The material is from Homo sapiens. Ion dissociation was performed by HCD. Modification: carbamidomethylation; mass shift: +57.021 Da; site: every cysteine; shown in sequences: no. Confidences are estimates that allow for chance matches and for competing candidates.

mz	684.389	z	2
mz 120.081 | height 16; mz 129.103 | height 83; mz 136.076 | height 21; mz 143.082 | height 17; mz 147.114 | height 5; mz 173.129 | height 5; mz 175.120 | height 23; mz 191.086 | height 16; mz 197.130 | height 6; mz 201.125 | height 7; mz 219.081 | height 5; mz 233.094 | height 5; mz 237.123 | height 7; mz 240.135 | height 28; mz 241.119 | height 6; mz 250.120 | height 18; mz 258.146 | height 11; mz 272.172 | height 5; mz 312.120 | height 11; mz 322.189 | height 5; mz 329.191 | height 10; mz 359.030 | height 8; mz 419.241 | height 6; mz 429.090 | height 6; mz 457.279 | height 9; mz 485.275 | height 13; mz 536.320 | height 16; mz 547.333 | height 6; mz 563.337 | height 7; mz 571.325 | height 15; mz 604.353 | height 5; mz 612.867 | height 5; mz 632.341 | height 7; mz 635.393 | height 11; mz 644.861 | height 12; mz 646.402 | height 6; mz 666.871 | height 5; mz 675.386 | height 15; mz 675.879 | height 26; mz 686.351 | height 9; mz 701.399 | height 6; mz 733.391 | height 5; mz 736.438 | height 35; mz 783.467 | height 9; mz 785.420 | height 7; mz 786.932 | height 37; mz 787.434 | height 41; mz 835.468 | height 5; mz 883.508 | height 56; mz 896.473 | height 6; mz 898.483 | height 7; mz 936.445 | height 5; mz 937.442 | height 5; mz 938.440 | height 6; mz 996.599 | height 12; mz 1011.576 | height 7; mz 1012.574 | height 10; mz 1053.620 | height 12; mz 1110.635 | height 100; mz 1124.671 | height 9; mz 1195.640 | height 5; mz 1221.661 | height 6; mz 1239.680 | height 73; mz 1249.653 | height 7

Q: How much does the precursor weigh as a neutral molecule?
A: Evaluating 2 × (m/z − 1.00728) gives 1366.763 Da.

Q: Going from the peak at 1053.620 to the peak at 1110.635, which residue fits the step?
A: The spacing comes out at 57.015. That corresponds to glycine (G), residue mass 57.021.

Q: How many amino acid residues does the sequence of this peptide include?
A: 12 residues in total.

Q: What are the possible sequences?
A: KEGGLFTVTLFR
How sure: 0.99

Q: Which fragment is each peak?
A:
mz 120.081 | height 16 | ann Imm-F; mz 129.103 | height 83 | ann none; mz 136.076 | height 21 | ann none; mz 143.082 | height 17 | ann none; mz 147.114 | height 5 | ann none; mz 173.129 | height 5 | ann none; mz 175.120 | height 23 | ann y1; mz 191.086 | height 16 | ann none; mz 197.130 | height 6 | ann none; mz 201.125 | height 7 | ann none; mz 219.081 | height 5 | ann none; mz 233.094 | height 5 | ann none; mz 237.123 | height 7 | ann none; mz 240.135 | height 28 | ann b2-H2O; mz 241.119 | height 6 | ann b2-NH3; mz 250.120 | height 18 | ann none; mz 258.146 | height 11 | ann b2; mz 272.172 | height 5 | ann none; mz 312.120 | height 11 | ann none; mz 322.189 | height 5 | ann y2; mz 329.191 | height 10 | ann none; mz 359.030 | height 8 | ann none; mz 419.241 | height 6 | ann none; mz 429.090 | height 6 | ann none; mz 457.279 | height 9 | ann a5; mz 485.275 | height 13 | ann b5; mz 536.320 | height 16 | ann y4; mz 547.333 | height 6 | ann none; mz 563.337 | height 7 | ann none; mz 571.325 | height 15 | ann none; mz 604.353 | height 5 | ann none; mz 612.867 | height 5 | ann none; mz 632.341 | height 7 | ann b6; mz 635.393 | height 11 | ann y5; mz 644.861 | height 12 | ann none; mz 646.402 | height 6 | ann none; mz 666.871 | height 5 | ann none; mz 675.386 | height 15 | ann precursor-H2O^2; mz 675.879 | height 26 | ann precursor-NH3^2; mz 686.351 | height 9 | ann none; mz 701.399 | height 6 | ann none; mz 733.391 | height 5 | ann b7; mz 736.438 | height 35 | ann y6; mz 783.467 | height 9 | ann none; mz 785.420 | height 7 | ann none; mz 786.932 | height 37 | ann none; mz 787.434 | height 41 | ann none; mz 835.468 | height 5 | ann none; mz 883.508 | height 56 | ann y7; mz 896.473 | height 6 | ann none; mz 898.483 | height 7 | ann none; mz 936.445 | height 5 | ann none; mz 937.442 | height 5 | ann none; mz 938.440 | height 6 | ann none; mz 996.599 | height 12 | ann y8; mz 1011.576 | height 7 | ann none; mz 1012.574 | height 10 | ann none; mz 1053.620 | height 12 | ann y9; mz 1110.635 | height 100 | ann y10; mz 1124.671 | height 9 | ann none; mz 1195.640 | height 5 | ann none; mz 1221.661 | height 6 | ann y11-H2O; mz 1239.680 | height 73 | ann y11; mz 1249.653 | height 7 | ann none
Apparently also in the isolation window: TVSGVNGPLVILDHVKFPR, charge 3, m/z 683.40; its peaks: 201.125 -> b2, 272.172 -> y2, 419.241 -> y3, 646.402 -> y5, 783.467 -> y6, 1011.576 -> y8